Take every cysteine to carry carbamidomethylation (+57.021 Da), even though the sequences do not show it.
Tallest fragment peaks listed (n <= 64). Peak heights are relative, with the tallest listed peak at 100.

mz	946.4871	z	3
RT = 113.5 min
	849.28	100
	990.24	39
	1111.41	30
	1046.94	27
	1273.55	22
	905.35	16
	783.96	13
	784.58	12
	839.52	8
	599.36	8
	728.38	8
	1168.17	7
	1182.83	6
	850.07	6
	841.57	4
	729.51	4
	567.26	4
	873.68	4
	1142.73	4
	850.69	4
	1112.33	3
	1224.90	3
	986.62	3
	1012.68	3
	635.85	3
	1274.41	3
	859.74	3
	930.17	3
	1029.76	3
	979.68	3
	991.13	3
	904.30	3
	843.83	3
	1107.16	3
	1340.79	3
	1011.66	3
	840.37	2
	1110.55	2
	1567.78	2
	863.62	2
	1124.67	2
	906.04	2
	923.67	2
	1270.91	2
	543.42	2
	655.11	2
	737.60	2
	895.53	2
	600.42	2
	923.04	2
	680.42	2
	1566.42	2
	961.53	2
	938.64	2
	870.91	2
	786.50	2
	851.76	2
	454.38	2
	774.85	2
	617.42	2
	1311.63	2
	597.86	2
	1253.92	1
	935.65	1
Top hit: EYPNIEIVAIEPEASPVLSGGEPGPHK(+8.01)
Certainty: very high
Chemical formula: C121[13C]6H197N29[15N]2O42 | Calculated mass: 2836.4374 Da | Error: +0.7 ppm | Cleavages seen: 14 of 26 | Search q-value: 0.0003 | Protein match: Cysteine synthase (cysK, P63870) | Species: Staphylococcus aureus
Identified fragments:
543.42 → y5+
599.36 → b5-H2O+
617.42 → b5+
728.38 → b6-H2O+
783.96 → y16++
786.50 → y8+
839.52 → y17-H2O++
841.57 → b7-H2O+
873.68 → y9+
905.35 → y18++
986.62 → y10+
990.24 → y20++
1011.66 → b9-H2O+
1012.68 → b9-NH3+
1029.76 → b9+
1046.94 → y21++
1111.41 → y22++
1124.67 → b10-H2O+
1142.73 → b10+
1182.83 → y12+
1224.90 → y24++
1273.55 → y25++
1340.79 → y14+

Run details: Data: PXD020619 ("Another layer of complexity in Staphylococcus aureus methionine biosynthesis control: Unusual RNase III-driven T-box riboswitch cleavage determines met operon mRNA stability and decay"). The specimen is from Staphylococcus aureus subsp. aureus str. Newman. The digest was prepared with trypsin. The fragmentation method was CID. The fragment scans are low resolution (about ±0.5 m/z).